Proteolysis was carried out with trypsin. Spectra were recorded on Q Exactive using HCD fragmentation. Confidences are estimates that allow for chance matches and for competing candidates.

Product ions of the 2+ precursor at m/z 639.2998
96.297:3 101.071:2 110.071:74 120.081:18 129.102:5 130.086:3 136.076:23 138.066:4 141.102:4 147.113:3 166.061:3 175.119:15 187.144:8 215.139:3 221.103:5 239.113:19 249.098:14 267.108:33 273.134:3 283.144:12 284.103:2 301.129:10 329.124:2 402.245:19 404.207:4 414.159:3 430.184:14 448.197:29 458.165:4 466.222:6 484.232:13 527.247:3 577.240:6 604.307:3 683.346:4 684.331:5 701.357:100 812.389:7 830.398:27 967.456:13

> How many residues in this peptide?
It has 10 residues.

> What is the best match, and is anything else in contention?
FYHEPSDNLR
Est. probability: 99%

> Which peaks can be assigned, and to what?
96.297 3 ?
101.071 2 ?
110.071 74 immonium H
120.081 18 immonium F
129.102 5 ?
130.086 3 ?
136.076 23 immonium Y
138.066 4 ?
141.102 4 ?
147.113 3 ?
166.061 3 ?
175.119 15 y1
187.144 8 ?
215.139 3 ?
221.103 5 ?
239.113 19 internal-HE-CO
249.098 14 internal-HE-H2O
267.108 33 internal-HE
273.134 3 internal-YH-CO
283.144 12 a2
284.103 2 ?
301.129 10 internal-YH
329.124 2 ?
402.245 19 y3
404.207 4 ?
414.159 3 internal-PSDN
430.184 14 b3-H2O
448.197 29 b3
458.165 4 ?
466.222 6 ?
484.232 13 y8++
527.247 3 internal-PSDNL
577.240 6 b4
604.307 3 y5
683.346 4 y6-H2O
684.331 5 y6-NH3
701.357 100 y6
812.389 7 y7-H2O
830.398 27 y7
967.456 13 y8

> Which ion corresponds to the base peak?
Ion y6 is the peak at m/z 701.357: the last 6 residues (PSDNLR), charge 1+.

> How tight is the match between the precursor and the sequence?
By calculation the m/z is 639.2991, which means an error of +1.1 ppm.